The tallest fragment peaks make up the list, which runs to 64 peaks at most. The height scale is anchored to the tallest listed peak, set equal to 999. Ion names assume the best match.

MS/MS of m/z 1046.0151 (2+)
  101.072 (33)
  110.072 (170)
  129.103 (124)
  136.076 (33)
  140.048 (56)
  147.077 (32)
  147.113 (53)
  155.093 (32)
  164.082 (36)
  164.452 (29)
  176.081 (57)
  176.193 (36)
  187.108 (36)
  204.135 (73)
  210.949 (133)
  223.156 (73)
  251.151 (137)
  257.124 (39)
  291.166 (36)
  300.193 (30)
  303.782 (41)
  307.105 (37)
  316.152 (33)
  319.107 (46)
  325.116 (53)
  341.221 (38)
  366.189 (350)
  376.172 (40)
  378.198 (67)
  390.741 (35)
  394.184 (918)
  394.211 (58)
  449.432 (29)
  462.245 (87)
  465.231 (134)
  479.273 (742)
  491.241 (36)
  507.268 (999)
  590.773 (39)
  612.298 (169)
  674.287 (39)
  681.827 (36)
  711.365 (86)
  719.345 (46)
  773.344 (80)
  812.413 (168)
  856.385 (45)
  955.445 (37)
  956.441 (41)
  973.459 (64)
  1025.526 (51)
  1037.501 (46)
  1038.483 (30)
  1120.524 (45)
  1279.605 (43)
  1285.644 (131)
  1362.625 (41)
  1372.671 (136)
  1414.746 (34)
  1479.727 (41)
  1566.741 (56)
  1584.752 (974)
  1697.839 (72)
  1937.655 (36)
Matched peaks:
147.11: y1 +K
204.14: y2 +G
291.17: y3 +S
378.20: y4 +S
465.23: y5 +S
612.30: y6 +F
711.37: y7 +V
812.41: y8 +T
1025.53: y10 +NV
1285.64: y12 +PY
1372.67: y13 +S
1584.75: y15 +PD
1697.84: y16 +I
257.12: b3 +AGQ
394.18: b4 +H
507.27: b5 +I
719.35: b7 +PD
590.77: b11(2+)
1279.61: b12 +V
1479.73: b14 +TV
129.10: y1-18
187.11: y2-17
1566.74: y15-18
973.46: y18-17(2+)
376.17: b4-18
681.83: b13-18(2+)
101.07: a2
366.19: a4
479.27: a5
1037.50: precursor-17(2+)
223.16: HI-28 internal
251.15: HI internal
300.19: VTV internal
110.07: immonium H
136.08: immonium Y
Possible identities:
* AGQHIPDSPYNVTVFSSSGK (prob. 99%)
Mods: none | Molecular formula: C92H139N25O31 | Theoretical neutral mass: 2090.0069 Da | Share of listed intensity explained: 82% | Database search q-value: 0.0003 | Peptide ends: one end was not made by the enzyme | Order taken from the database: A1-Q3, P6-D7, P9-Y10

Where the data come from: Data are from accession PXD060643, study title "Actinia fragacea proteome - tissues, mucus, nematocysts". The sample was sourced from Actinia fragacea. SDT lysis with sonication (tissues homogenised), FASP with trypsin digestion, C18 desalting; nano-LC-MS/MS on PepMap C18 column, Q Exactive HF, positive mode, data-dependent top-15 acquisition. Recorded for this sample: extract: SDT buffer protein extract, trypsin digest. The proteins were cleaved with trypsin. Which instrument and fragmentation? Q Exactive HF and HCD.